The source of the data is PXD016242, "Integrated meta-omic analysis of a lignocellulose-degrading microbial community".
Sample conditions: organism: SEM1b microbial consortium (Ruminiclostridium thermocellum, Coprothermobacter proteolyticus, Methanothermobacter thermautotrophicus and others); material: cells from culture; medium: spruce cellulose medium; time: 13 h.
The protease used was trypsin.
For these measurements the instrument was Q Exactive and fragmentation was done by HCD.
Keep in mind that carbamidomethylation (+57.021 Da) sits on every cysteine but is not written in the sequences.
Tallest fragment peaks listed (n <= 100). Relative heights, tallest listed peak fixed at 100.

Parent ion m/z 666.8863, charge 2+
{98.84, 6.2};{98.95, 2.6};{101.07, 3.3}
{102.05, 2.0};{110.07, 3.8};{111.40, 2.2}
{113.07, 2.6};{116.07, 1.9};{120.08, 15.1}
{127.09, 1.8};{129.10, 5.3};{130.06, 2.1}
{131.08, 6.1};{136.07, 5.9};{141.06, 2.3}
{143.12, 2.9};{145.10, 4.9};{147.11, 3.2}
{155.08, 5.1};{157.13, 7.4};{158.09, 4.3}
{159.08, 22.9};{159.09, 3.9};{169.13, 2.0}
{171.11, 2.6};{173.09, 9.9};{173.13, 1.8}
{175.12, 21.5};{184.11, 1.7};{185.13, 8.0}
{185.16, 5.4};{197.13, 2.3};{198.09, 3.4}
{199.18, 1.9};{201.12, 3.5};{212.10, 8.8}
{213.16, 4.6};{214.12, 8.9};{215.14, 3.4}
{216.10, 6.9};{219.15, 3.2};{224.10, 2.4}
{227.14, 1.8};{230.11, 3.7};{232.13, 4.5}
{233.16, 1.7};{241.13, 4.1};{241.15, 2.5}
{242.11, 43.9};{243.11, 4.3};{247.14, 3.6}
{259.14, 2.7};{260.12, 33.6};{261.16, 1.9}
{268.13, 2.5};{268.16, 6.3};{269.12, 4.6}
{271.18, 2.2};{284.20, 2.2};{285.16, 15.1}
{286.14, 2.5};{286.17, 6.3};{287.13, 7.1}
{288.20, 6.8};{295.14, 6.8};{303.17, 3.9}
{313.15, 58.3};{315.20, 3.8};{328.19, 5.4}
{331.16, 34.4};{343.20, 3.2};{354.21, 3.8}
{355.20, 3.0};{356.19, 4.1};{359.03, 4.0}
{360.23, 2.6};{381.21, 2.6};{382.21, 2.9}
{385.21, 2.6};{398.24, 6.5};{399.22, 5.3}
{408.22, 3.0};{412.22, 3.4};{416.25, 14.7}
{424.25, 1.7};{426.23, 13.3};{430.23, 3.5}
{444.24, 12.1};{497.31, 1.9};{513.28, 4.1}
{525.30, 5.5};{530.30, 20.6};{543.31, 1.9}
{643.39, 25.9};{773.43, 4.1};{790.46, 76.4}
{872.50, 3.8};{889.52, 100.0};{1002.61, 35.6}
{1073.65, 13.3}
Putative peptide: TGTAIVFLNQLR
Probability: 99%
Elemental formula: C60H101N17O17
Calculated monoisotopic mass: 1331.7561 Da
Precursor mass error: +1.4 ppm
Cleavages seen: 9 of 11
Organism: Coprothermobacter proteolyticus
Precursor neutral mass: 1331.758 Da
Order taken from the database: T1-G2, N9-Q10
Fragment assignments:
101.07 → imm. Q
120.08 → imm. F
131.08 → a2
141.06 → b2-18
145.10 → TA-28 internal
155.08 → TA-18 internal
157.13 → AI-28 internal
158.09 → y1-17
159.08 → b2
173.09 → TA internal
175.12 → y1
185.13 → AI internal
185.16 → IV-28 internal
212.10 → GTA-18 internal
213.16 → IV internal
219.15 → VF-28 internal
230.11 → GTA internal
232.13 → a3
233.16 → FL-28 internal
242.11 → b3-18
243.11 → NQ internal
247.14 → VF internal
260.12 → b3
261.16 → FL internal
268.16 → TAI-18 internal
271.18 → y2-17
284.20 → AIV internal
286.17 → TAI internal
288.20 → y2
303.17 → a4
313.15 → b4-18
331.16 → b4
343.20 → GTAI internal
356.19 → LNQ internal
360.23 → IVF internal
416.25 → a5
426.23 → b5-18
444.24 → b5
513.28 → y4-17
525.30 → b6-18
530.30 → y4
543.31 → b6
643.39 → y5
773.43 → y6-17
790.46 → y6
872.50 → y7-17
889.52 → y7
1002.61 → y8
1073.65 → y9